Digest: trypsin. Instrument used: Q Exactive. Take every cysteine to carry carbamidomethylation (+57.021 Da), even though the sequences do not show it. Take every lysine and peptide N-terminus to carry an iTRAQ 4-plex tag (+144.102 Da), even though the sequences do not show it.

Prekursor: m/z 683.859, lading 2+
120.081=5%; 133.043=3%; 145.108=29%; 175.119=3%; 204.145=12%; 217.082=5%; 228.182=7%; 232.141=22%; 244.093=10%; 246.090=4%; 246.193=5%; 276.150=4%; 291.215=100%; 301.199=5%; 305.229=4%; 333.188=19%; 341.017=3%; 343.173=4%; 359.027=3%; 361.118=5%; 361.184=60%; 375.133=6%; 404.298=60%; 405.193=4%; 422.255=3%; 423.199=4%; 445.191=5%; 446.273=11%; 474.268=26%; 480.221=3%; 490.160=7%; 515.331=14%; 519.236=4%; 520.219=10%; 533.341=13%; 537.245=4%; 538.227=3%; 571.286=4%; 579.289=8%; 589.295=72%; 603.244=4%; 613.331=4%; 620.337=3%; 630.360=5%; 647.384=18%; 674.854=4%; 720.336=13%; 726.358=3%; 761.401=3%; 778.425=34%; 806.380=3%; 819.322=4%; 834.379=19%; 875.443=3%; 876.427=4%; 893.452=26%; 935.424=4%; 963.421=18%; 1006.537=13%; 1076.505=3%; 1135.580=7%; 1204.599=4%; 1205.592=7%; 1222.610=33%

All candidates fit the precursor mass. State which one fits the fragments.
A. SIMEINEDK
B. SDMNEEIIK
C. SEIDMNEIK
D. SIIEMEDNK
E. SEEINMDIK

Candidate C, SEIDMNEIK. b and y ions with a match: 4 for A, 6 for B, 16 for C, 4 for D and 8 for E.

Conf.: high, 99%
Fragment assignments: whole tag (145.11) | a(1) (204.15) | b(1) (232.14) | int(NE) (244.09) | int(MN) (246.09) | y(1) (291.22) | a(2) (333.19) | b(2)-H2O (343.17) | int(DMN) (361.12) | b(2) (361.18) | int(MNE) (375.13) | y(2) (404.30) | a(3) (446.27) | b(3) (474.27) | int(DMNE) (490.16) | y(3)-H2O (515.33) | y(3) (533.34) | b(4)-H2O (571.29) | b(4) (589.30) | y(4)-NH3 (630.36) | y(4) (647.38) | precursor-H2O^2 (674.85) | b(5) (720.34) | y(5)-NH3 (761.40) | y(5) (778.43) | a(6) (806.38) | b(6) (834.38) | y(6)-H2O (875.44) | y(6)-NH3 (876.43) | y(6) (893.45) | a(7) (935.42) | b(7) (963.42) | y(7) (1006.54) | b(8) (1076.51) | y(8) (1135.58)